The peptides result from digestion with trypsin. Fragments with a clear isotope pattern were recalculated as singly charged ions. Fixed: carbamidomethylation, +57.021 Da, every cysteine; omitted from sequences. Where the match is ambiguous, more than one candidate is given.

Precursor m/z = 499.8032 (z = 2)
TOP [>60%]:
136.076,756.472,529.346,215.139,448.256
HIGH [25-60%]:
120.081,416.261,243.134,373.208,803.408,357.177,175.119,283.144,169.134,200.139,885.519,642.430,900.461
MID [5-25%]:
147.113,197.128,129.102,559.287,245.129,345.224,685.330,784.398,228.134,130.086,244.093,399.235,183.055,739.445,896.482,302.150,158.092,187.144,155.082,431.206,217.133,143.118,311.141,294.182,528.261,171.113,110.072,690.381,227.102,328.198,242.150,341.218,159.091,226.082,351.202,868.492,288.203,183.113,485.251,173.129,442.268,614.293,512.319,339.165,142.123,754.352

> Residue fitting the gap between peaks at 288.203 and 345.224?
The difference is 57.021, which corresponds to glycine (G), residue mass 57.021.

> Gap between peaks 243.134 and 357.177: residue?
Between the peaks lies a gap of 114.043, matching asparagine (N), for which the residue mass is 114.043.

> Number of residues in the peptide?
Its length is 9 residues.

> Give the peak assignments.
175.119 -> y1; 288.203 -> y2; 345.224 -> y3; 416.261 -> y4; 529.346 -> y5; 642.430 -> y6; 756.472 -> y7; 885.519 -> y8; 243.134 -> b2; 357.177 -> b3; 158.092 -> y1-NH3; 328.198 -> y3-NH3; 399.235 -> y4-NH3; 512.319 -> y5-NH3; 739.445 -> y7-NH3; 868.492 -> y8-NH3; 339.165 -> b3-H2O; 215.139 -> a2; 143.118 -> internal GL-CO; 171.113 -> internal GL; 200.139 -> internal NI-CO; 226.082 -> internal EN-H2O; 228.134 -> internal NI; 242.150 -> internal IAG; 244.093 -> internal EN; 341.218 -> internal NII

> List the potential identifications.
LENIIAGLR
Certainty: very strong, 99%

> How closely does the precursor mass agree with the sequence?
Expected m/z 499.8033; deviation -0.2 ppm.

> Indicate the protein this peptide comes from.
LOW QUALITY PROTEIN: rootletin-like (LOC118265867, A0A9R0CZM8, Spodoptera frugiperda), residues 489 to 497; it is shared, with other genes numbering 1.

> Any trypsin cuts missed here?
None present.

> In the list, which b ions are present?
b2 and b3.